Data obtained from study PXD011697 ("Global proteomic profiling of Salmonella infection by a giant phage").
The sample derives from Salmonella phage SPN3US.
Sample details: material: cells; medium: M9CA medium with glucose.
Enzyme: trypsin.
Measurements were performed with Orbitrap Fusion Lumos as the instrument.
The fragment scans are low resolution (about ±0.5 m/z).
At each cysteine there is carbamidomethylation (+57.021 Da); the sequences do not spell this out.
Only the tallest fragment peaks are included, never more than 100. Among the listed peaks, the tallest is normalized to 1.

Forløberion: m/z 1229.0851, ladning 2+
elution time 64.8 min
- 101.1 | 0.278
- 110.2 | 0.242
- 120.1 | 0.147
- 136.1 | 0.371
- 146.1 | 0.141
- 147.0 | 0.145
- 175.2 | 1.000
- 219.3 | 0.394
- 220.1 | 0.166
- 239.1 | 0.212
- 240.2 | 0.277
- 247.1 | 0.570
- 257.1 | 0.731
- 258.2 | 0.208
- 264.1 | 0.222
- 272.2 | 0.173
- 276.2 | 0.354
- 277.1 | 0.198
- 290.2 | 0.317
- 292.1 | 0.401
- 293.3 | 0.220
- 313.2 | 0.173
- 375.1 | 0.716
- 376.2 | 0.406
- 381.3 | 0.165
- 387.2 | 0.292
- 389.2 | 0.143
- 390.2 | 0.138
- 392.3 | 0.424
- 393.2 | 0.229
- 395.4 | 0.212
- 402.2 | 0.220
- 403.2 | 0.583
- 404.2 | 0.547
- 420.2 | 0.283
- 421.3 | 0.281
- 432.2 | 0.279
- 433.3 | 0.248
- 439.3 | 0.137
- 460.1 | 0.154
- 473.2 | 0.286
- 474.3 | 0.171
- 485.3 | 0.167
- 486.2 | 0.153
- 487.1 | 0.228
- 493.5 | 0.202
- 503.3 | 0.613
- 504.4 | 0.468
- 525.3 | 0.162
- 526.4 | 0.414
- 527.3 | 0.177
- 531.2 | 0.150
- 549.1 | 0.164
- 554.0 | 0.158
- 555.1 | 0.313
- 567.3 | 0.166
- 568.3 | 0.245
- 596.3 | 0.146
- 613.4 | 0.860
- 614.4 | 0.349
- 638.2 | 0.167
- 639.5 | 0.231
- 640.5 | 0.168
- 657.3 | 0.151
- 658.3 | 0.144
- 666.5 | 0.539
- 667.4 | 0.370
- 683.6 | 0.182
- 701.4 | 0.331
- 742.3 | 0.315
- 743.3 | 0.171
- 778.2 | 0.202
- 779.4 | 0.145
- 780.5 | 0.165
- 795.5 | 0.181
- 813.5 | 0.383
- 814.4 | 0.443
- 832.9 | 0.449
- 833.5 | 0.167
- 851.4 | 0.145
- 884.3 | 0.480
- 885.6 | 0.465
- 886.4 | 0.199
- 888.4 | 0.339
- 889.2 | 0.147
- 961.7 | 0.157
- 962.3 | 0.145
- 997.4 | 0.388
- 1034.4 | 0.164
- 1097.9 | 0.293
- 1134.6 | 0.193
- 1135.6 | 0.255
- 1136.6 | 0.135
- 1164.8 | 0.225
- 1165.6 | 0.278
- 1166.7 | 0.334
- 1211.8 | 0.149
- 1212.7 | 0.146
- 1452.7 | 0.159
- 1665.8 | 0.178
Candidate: VFQQYQPDSVMHLAAESHVDR
P(correct): 99%
Mods: none | Error: +0.6 ppm | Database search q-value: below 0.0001 | Precursor neutral mass: 2456.156 Da
Annotated peaks:
- Imm-H, 110.2
- Imm-F, 120.1
- Imm-Y, 136.1
- y1, 175.2
- a2, 219.3
- b2, 247.1
- y2-H2O, 272.2
- y2, 290.2
- b3, 375.1
- y3, 389.2
- b4-H2O, 485.3
- b4, 503.3
- y4, 526.4
- y4 isotope, 527.3
- y5-NH3, 596.3
- y5, 613.4
- y5 isotope, 614.4
- b5, 666.5
- y6, 742.3
- y6 isotope, 743.3
- y7-H2O, 795.5
- y7, 813.5
- y15++, 832.9
- y8, 884.3
- y9, 997.4
- y10, 1134.6